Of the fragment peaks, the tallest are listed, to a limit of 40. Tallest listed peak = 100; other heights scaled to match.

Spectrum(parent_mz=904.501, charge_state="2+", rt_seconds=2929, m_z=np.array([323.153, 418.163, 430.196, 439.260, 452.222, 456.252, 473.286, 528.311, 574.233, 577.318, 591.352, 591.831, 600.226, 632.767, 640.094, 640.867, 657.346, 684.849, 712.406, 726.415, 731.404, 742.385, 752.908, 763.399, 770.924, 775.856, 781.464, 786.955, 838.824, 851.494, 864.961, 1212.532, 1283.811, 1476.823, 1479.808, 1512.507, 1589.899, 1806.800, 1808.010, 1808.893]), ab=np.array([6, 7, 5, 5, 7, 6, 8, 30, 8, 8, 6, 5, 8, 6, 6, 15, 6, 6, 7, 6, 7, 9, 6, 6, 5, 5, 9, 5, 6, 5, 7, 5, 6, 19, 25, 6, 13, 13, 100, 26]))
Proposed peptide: KLTGKDVVFEYPVIEA
Posterior probability: 0.60
Precursor neutral mass: 1806.987 Da
Fragment ions:
* 528.31 = y5
* 1476.82 = b13
* 1589.90 = b14

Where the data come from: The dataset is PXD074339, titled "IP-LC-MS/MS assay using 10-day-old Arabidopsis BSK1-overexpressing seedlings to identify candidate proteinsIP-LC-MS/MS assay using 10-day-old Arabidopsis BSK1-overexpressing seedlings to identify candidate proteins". Material from Arabidopsis thaliana was analysed. Sample details: material: seedlings; time: 10 days; extract: anti-GFP immunoprecipitation. Proteolysis: trypsin. The mass spectrometer used was timsTOF Pro, with CID as the fragmentation method.